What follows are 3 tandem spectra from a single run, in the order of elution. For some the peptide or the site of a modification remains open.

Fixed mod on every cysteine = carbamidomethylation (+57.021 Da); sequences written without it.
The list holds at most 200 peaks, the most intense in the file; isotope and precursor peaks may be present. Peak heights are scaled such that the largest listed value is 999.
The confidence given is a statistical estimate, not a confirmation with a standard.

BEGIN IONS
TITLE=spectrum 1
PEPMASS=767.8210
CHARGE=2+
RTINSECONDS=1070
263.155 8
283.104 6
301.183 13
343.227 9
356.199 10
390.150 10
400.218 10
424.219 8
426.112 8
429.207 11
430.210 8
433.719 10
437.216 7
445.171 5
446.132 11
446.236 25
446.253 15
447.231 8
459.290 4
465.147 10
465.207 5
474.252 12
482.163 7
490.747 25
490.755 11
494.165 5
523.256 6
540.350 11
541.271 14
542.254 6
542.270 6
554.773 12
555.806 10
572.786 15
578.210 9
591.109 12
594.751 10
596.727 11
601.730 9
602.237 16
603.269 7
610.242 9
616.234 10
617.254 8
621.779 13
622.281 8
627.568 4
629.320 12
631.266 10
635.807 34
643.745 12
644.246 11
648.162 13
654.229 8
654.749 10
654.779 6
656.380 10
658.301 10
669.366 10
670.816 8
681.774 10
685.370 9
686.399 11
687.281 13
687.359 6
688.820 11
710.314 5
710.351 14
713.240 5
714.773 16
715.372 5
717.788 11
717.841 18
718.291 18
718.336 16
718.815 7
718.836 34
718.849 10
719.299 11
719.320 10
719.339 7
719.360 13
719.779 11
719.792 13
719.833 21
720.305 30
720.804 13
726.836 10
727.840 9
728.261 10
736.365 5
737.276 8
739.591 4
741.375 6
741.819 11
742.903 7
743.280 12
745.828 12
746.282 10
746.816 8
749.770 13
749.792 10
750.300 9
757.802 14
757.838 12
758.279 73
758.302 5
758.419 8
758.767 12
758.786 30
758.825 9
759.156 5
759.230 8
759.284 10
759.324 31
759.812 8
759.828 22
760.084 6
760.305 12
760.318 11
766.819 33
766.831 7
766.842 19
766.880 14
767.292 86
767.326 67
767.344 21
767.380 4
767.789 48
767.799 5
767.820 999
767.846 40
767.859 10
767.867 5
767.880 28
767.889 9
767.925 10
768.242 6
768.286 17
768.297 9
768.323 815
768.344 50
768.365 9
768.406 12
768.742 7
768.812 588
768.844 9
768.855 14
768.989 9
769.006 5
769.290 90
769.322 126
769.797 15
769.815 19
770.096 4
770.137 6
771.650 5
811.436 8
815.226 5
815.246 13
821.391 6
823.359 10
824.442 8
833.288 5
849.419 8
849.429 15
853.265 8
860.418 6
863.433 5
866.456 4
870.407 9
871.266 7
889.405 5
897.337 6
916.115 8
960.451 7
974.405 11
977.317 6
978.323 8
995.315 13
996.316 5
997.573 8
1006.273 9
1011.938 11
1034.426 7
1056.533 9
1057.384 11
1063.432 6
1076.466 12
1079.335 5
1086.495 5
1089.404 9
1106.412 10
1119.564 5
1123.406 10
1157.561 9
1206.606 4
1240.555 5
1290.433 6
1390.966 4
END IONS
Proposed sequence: [-17.0265]-QY[+79.9663]AENYTRPSSR
ID confidence: 0.90
Formula: C62H92N19O25P; Monoisotopic mass: 1533.6249 Da; Mass error: +1.6 ppm; Matched intensity: 23%; Order taken from the database: Q1-A3, Y6-R8, P9-R12
Fragment assignments: 767.820 -> prec++; 718.836 -> prec-H3PO4++; 446.236 -> y4+; 490.747 -> y8++; 429.207 -> y4-NH3+; 433.719 -> y7++; 1089.404 -> b8+; 758.825 -> prec-H2O++; 685.370 -> y6-H2O+; 426.112 -> b3+; 849.419 -> y7-NH3+; 815.226 -> b6-NH3+; 866.456 -> y7+

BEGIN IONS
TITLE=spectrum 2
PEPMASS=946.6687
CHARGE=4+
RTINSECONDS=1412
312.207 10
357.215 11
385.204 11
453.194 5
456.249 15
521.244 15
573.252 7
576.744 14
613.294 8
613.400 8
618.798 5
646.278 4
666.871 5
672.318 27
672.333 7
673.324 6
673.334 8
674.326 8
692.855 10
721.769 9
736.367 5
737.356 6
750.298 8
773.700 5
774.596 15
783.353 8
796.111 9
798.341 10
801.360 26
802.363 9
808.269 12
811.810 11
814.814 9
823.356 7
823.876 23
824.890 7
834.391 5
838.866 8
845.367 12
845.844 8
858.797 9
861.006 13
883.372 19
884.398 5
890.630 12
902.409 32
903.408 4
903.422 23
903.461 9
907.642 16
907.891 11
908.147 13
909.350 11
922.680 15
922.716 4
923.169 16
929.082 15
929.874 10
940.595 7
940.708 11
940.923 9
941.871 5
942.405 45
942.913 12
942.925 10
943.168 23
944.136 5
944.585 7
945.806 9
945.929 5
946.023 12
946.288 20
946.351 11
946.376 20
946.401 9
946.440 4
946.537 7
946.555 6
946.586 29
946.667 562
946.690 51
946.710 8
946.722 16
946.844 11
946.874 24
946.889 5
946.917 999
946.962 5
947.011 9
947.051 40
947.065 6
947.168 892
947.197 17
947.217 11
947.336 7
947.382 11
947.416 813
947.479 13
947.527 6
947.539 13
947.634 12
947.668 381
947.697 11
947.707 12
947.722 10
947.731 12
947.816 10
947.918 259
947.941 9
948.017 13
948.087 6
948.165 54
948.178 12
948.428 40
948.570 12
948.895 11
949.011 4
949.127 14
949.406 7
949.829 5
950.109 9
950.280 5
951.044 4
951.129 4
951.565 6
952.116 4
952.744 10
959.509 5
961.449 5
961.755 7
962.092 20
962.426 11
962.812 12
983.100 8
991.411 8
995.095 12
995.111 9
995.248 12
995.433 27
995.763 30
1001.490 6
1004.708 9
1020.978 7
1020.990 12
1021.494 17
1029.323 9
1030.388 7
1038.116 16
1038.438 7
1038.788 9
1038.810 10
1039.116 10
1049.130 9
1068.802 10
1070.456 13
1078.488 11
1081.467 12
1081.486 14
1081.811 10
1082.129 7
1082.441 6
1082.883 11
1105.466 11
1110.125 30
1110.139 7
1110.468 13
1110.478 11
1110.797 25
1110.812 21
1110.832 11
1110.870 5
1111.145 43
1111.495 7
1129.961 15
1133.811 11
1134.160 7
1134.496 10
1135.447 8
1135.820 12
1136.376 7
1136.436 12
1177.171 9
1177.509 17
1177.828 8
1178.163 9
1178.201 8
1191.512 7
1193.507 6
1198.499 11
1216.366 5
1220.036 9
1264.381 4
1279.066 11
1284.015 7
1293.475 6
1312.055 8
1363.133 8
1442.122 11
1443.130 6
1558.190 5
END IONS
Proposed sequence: VGVEASEETPQTSSSSARPGT[+79.9663]PSDHQSQEASQFER
ID confidence: 0.20
Other candidates: VGVEASEETPQTSSS[+79.9663]SARPGTPSDHQSQEASQFER, 0.15; VGVEASEETPQTSSSS[+79.9663]ARPGTPSDHQSQEASQFER, 0.15; VGVEASEETPQTS[+79.9663]SSSARPGTPSDHQSQEASQFER, 0.10
Localization is not certain.
Fragment assignments (best match): 946.667 -> prec++++; 942.405 -> prec-NH3++++; 1111.145 -> y30+++ 3rd isotope; 902.409 -> b9+; 995.763 -> y27+++ 2nd isotope; 995.433 -> y27+++ isotope; 672.318 -> b7+; 801.360 -> b8+; 1110.797 -> y30+++ 2nd isotope; 1110.812 -> y30+++ 2nd isotope; 1038.116 -> y28+++; 907.642 -> y33++++; 456.249 -> b5+; 929.082 -> y25+++; 1081.486 -> y9+; 908.147 -> y33++++ 2nd isotope; 1110.468 -> y30+++ isotope; 995.095 -> y27+++; 1133.811 -> y31+++; 385.204 -> b4+; 1279.066 -> b25-H2O++; 1110.478 -> y30+++ isotope; 357.215 -> a4+; 907.891 -> y33++++ isotope; 802.363 -> b8+ isotope; 783.353 -> b8-H2O+; 1020.978 -> b21-H3PO4++; 823.356 -> y14++; 1110.139 -> y30+++; 1191.512 -> y21++; 673.324 -> b7+ isotope; 737.356 -> y6+; 884.398 -> b9-H2O+; 903.408 -> b9+ isotope

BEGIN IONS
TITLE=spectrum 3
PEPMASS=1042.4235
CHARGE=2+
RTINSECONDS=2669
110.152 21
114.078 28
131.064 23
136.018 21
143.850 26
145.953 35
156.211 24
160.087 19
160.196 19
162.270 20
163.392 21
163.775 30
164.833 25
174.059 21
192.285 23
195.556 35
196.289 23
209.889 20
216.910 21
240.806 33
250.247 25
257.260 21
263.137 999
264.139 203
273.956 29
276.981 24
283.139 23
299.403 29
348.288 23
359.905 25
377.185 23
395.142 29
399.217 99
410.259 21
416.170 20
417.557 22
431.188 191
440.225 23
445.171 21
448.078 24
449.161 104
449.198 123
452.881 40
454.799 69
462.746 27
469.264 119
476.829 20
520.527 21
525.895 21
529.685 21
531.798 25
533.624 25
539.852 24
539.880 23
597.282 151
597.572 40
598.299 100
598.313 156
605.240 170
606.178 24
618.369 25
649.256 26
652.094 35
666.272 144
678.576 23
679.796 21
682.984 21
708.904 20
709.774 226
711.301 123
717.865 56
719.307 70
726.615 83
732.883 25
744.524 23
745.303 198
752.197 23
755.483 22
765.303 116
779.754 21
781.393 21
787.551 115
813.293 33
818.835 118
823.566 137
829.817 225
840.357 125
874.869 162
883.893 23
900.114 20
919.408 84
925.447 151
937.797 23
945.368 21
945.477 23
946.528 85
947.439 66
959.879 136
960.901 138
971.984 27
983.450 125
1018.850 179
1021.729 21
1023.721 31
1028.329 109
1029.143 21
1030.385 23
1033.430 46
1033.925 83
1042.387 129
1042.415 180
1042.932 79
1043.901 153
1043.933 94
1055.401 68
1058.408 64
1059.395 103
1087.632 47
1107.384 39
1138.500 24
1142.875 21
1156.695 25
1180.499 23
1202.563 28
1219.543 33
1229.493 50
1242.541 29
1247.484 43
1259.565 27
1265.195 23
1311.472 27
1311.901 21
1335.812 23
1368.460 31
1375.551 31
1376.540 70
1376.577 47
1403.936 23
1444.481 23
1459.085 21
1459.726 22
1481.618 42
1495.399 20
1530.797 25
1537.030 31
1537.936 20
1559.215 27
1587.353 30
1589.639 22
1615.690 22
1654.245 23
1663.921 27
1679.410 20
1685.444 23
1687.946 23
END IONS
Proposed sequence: HFIAEY[+79.9663]DTSTQDFGEPF
ID confidence: 0.55
Other candidates: HFIAEYDTS[+79.9663]TQDFGEPF, 0.20; HFIAEYDT[+79.9663]STQDFGEPF, 0.05
Localization is not certain.
Fragment assignments (best match): 263.137 -> y2+; 264.139 -> y2+ isotope; 431.188 -> y4-H2O+; 1042.415 -> prec++; 959.879 -> b16++; 449.198 -> y4+; 711.301 -> y6+; 469.264 -> b4+; 598.299 -> b5+; 1033.925 -> prec-NH3++; 1033.430 -> prec-H2O++

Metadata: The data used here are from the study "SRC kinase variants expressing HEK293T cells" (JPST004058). The origin of the sample is Homo sapiens. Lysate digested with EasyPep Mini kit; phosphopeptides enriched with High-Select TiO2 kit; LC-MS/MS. Conditions of this sample: strain: HEK293T; material: cell lysate; extract: TiO2 phosphopeptide enrichment. The proteins were cleaved with trypsin.